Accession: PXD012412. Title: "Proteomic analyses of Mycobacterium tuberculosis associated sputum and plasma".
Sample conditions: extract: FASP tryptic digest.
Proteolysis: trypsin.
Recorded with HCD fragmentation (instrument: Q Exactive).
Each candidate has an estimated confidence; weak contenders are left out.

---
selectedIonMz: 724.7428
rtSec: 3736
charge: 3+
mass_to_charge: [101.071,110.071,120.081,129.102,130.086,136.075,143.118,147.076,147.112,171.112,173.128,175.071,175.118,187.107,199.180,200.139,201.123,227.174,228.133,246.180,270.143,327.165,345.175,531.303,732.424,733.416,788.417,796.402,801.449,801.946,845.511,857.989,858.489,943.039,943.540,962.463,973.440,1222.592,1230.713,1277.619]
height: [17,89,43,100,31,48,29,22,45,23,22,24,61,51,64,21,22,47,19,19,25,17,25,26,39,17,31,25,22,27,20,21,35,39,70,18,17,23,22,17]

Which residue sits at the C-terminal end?
That is lysine (K).

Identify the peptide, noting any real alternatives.
SSIGLINEKAADKLGSTQIVK, very strong

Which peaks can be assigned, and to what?
147.112 y1; 246.180 y2; 732.424 y7; 845.511 y8; 1230.713 y12; 801.449 y15(2+); 857.989 y16(2+); 943.039 y18(2+); 175.071 b2; 345.175 b4; 129.102 y1-H2O; 130.086 y1-NH3; 270.143 b3-H2O; 327.165 b4-H2O; 147.076 a2; 101.071 immonium Q; 801.946 y15(2+) 13C; 858.489 y16(2+) 13C; 943.540 y18(2+) 13C

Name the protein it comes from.
BPI fold-containing family B member 1 (BPIFB1, Q8TDL5, Homo sapiens), residues 319 to 339.